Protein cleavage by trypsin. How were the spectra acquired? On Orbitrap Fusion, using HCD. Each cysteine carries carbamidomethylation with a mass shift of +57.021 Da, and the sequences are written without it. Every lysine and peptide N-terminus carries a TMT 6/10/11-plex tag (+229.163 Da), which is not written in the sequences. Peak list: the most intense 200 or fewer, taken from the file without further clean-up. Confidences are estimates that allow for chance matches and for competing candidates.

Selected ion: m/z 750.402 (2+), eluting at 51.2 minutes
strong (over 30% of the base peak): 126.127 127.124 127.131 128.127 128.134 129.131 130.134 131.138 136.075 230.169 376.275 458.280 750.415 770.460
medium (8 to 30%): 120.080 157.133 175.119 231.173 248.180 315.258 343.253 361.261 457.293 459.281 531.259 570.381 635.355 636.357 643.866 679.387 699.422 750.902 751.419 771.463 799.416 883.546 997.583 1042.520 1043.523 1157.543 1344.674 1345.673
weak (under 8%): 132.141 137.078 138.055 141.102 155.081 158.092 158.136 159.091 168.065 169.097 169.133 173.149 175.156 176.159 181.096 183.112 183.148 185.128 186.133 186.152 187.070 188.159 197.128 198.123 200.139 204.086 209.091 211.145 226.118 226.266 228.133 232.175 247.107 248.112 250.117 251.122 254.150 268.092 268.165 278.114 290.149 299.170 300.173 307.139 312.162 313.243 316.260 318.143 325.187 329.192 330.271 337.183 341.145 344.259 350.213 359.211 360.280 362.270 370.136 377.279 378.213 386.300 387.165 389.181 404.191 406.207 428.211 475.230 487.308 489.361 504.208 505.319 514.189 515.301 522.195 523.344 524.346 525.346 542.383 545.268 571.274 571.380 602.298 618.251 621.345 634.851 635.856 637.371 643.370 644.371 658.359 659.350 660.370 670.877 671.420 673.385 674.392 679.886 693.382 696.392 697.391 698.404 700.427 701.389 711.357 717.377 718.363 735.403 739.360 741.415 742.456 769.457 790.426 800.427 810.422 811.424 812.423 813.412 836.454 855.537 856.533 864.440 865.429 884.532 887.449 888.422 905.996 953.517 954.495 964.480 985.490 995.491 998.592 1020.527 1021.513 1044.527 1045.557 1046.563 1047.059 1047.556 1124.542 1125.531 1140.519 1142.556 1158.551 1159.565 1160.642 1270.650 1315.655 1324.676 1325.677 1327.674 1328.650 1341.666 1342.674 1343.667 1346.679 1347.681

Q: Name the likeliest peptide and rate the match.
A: LN(+0.98)GWYMEK [0.99]

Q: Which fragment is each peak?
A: {"126.13": "reporter ion", "127.12": "reporter ion", "127.13": "reporter ion", "128.13": "reporter ion", "128.13": "reporter ion", "129.13": "reporter ion", "130.13": "reporter ion", "131.14": "reporter ion", "132.14": "reporter ion isotope", "136.08": "Y immonium", "137.08": "Y immonium isotope", "159.09": "W immonium", "230.17": "intact tag", "231.17": "intact tag isotope", "232.18": "intact tag 2nd isotope", "315.26": "a1+", "316.26": "a1+ isotope", "343.25": "b1+", "344.26": "b1+ isotope", "376.28": "y1+", "377.28": "y1+ isotope", "458.28": "b2+", "459.28": "b2+ isotope", "487.31": "a3+", "505.32": "y2+", "515.30": "b3+", "522.20": "int. N(+0.98)GWY", "799.42": "y4+", "864.44": "b5+", "985.49": "y5+", "995.49": "b6+", "1042.52": "y6+", "1043.52": "y6+ isotope", "1044.53": "y6+ 2nd isotope", "1140.52": "y7-NH3+", "1157.54": "y7+", "1158.55": "y7+ isotope"}

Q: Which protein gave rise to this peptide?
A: Proteasome adapter and scaffold protein ECM29 (ECPAS, Q5VYK3), residues 1443 to 1450.

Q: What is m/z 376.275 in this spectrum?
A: m/z 376.275, ion y1+, the last residue (K), charge 1+.

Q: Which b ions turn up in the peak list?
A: b1, b2, b3, b5 and b6.